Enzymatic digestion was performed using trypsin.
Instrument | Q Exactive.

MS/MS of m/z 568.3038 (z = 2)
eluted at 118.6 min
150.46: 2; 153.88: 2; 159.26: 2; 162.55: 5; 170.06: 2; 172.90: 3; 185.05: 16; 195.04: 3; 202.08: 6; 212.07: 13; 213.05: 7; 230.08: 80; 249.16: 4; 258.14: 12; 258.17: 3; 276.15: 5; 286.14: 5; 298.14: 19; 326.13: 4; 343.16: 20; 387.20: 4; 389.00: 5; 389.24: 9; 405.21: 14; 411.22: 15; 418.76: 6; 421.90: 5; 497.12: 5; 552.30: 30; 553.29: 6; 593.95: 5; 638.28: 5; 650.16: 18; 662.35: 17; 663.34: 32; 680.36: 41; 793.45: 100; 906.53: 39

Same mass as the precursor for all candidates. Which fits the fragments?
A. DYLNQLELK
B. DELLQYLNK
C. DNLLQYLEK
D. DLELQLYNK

The answer is C. b and y ions with a match: 1 for A, 0 for B, 8 for C and 0 for D.

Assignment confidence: 99%
Fragment annotation: 202.08 [a2], 212.07 [b2-H2O], 213.05 [b2-NH3], 230.08 [b2], 258.14 [y2-H2O], 276.15 [y2], 326.13 [b3-NH3], 343.16 [b3], 389.24 [y3], 405.21 [int(LQY)], 552.30 [y4], 662.35 [y5-H2O], 663.34 [y5-NH3], 680.36 [y5], 793.45 [y6], 906.53 [y7]